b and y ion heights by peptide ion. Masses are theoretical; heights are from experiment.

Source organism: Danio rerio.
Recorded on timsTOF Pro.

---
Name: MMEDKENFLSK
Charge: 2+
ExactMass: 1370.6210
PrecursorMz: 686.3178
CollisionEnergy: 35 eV
peaks:
  234.145: 91  # y2+
  263.088: 100  # b2+
  347.229: 83  # y3+
  392.131: 33  # b3+
  494.297: 55  # y4+
  507.158: 33  # b4+
  608.340: 88  # y5+
  635.253: 58  # b5+
  737.383: 64  # y6+
  764.295: 31  # b6+
  865.478: 20  # y7+
  878.338: 45  # b7+
  980.505: 41  # y8+
  1025.407: 55  # b8+
  1109.547: 58  # y9+
  1138.491: 17  # b9+
  1240.588: 36  # y10+

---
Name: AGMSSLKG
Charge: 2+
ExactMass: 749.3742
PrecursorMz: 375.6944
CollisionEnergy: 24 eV
peaks:
  204.134: 24  # y2+
  260.106: 14  # b3+
  317.218: 37  # y3+
  347.138: 36  # b4+
  404.250: 100  # y4+
  434.170: 20  # b5+
  491.282: 84  # y5+
  622.323: 42  # y6+
  679.344: 57  # y7+

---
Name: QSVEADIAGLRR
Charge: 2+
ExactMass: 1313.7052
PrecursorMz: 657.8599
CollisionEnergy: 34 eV
peaks:
  315.166: 72  # b3+
  331.220: 55  # y2+
  444.209: 64  # b4+
  501.326: 43  # y4+
  515.246: 12  # b5+
  572.363: 28  # y5+
  630.273: 79  # b6+
  685.447: 91  # y6+
  743.357: 57  # b7+
  800.474: 100  # y7+
  814.394: 29  # b8+
  871.416: 56  # b9+
  871.511: 15  # y8+
  1000.553: 45  # y9+
  1140.601: 67  # b11+
  1186.654: 27  # y11+

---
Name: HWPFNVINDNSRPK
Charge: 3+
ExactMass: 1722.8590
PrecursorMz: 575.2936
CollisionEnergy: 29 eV
peaks:
  244.166: 15  # y2+
  284.637: 21  # b4++
  324.146: 100  # b2+
  341.658: 35  # b5++
  358.688: 38  # y6++
  391.193: 62  # b6++
  400.267: 19  # y3+
  415.709: 32  # y7++
  421.198: 23  # b3+
  447.735: 36  # b7++
  472.251: 12  # y8++
  487.299: 23  # y4+
  521.786: 17  # y9++
  568.267: 47  # b4+
  578.807: 45  # y10++
  601.342: 29  # y5+
  652.341: 31  # y11++
  682.310: 61  # b5+
  700.868: 19  # y12++
  716.369: 27  # y6+
  781.378: 18  # b6+
  793.907: 36  # y13++
  830.411: 26  # y7+
  894.462: 21  # b7+
  943.496: 26  # y8+
  1008.505: 15  # b8+
  1042.564: 26  # y9+

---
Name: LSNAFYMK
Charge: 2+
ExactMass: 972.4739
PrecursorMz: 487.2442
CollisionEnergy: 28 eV
peaks:
  278.153: 77  # y2+
  315.166: 33  # b3+
  386.203: 40  # b4+
  441.217: 100  # y3+
  533.272: 7  # b5+
  588.285: 56  # y4+
  659.322: 91  # y5+
  696.335: 24  # b6+
  773.365: 37  # y6+
  827.376: 27  # b7+
  860.397: 76  # y7+

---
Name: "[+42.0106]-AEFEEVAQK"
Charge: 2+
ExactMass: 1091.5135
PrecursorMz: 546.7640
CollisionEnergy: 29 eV
peaks:
  243.098: 36  # b2+
  275.171: 57  # y2+
  346.208: 100  # y3+
  390.166: 25  # b3+
  445.277: 41  # y4+
  519.209: 40  # b4+
  574.320: 52  # y5+
  648.251: 8  # b5+
  703.362: 46  # y6+
  850.430: 34  # y7+
  979.473: 18  # y8+